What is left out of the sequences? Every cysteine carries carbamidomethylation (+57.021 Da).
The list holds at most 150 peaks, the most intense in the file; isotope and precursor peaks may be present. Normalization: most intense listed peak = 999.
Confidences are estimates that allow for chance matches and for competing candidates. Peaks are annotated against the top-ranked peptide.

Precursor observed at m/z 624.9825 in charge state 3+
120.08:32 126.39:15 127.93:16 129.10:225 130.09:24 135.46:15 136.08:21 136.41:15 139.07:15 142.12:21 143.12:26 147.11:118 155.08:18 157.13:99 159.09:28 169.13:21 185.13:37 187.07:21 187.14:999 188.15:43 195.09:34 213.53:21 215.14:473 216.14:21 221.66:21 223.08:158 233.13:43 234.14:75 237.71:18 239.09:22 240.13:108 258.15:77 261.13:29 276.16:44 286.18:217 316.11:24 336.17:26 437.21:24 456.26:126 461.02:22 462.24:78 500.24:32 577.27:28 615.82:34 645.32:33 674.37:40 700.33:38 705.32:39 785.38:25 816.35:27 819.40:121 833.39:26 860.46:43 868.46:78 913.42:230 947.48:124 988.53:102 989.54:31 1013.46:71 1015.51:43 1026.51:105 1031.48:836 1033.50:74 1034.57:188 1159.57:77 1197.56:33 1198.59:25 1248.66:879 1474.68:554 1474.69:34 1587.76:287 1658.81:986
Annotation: 147.11 y1, 276.16 y2, 462.24 y3, 577.27 y4, 705.32 y5, 833.39 y6, 1031.48 y8, 1159.57 y9, 1474.68 y12, 1587.76 y13, 1658.81 y14, 215.14 b2, 286.18 b3, 129.10 y1-H2O, 130.09 y1-NH3, 258.15 y2-H2O, 816.35 y6-NH3, 1013.46 y8-H2O, 700.33 y11-H2O(2+), 785.38 y13-H2O(2+), 187.14 a2, 157.13 int. LA-CO, 185.13 int. LA, 187.07 int. GE, 316.11 int. GEE, 159.09 imm W, 188.15 a2 M+1, 216.14 b2 M+1
Proposed sequence: TLALGEEKPTQQDWEK, secure
Mods: none | Chemical formula: C82H129N21O29 | Calculated mass: 1871.9265 Da | Mass error: -0.4 ppm | Cleavages seen: 11 of 15 | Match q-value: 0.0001 | Protein match: Neuroblastoma-amplified sequence-like isoform X1 (LOC113496663, A0A7E5VUD7) | Protein's organism: Trichoplusia ni | Neutral mass: 1871.926 Da

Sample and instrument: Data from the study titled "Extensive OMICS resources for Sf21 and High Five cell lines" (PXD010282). Organisms in this study: Spodoptera frugiperda and Trichoplusia ni. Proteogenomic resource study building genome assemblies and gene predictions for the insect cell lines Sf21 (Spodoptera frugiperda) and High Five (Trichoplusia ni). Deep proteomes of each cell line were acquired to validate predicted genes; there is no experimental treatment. Sample details: strain: High Five; material: cells; extract: tryptic peptides, high pH reversed-phase prefractionated; method: MaxQuant Andromeda peak list, HCD FTMS. The protease here was trypsin. Processing: isotope clusters collapsed and converted to charge 1; other peaks left as measured.